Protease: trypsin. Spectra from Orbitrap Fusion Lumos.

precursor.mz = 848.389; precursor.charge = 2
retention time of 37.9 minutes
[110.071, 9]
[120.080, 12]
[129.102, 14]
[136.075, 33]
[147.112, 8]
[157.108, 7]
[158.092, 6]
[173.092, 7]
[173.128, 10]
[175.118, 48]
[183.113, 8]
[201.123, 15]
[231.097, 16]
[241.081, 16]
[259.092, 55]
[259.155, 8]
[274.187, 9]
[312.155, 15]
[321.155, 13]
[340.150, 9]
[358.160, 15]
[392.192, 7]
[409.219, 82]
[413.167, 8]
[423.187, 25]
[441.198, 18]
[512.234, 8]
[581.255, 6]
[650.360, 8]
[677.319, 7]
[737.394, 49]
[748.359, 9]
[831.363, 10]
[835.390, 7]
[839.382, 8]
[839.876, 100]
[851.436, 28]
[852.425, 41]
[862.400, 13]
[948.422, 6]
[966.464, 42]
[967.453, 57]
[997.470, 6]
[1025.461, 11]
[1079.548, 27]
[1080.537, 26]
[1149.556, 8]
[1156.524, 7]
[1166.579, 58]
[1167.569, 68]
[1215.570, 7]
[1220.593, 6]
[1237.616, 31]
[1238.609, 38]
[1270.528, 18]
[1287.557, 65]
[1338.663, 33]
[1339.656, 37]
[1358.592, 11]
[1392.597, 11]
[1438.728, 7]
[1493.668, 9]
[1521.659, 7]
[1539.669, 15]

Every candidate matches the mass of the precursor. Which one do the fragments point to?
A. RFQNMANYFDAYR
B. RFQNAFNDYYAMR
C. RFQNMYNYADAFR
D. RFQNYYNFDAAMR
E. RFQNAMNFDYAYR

Option A. Matching the b and y ions to the spectrum gives 12 for A, 5 for B, 5 for C, 4 for D and 10 for E.

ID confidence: very strong
Identified fragments: p-NH3++ = 839.876, y3 = 409.219, b10 = 1287.557, y1 = 175.118, imm Y = 136.075, b7-NH3++ = 423.187, b10-NH3 = 1270.528, y12 = 1539.669, y2-NH3 = 321.155, b7 = 862.400, imm F = 120.080, b8 = 1025.461, b11 = 1358.592, y11 = 1392.597, b6 = 748.359, a12 = 1493.668, p-H2O++ = 839.382, b12 = 1521.659, y1-H2O = 157.108, b5 = 677.319, y3-NH3 = 392.192, a8 = 997.470, y1-NH3 = 158.092, y7 = 948.422
Probable second peptide in the scan: EEVTASIDNSYNVVR, charge 2, m/z 848.41; its peaks: b2 = 259.092, y2 = 274.187, b3 = 358.160, y5 = 650.360, y6 = 737.394, y7 = 851.436, y8 = 966.464, y9 = 1079.548, y10 = 1166.579, y11 = 1237.616, y12 = 1338.663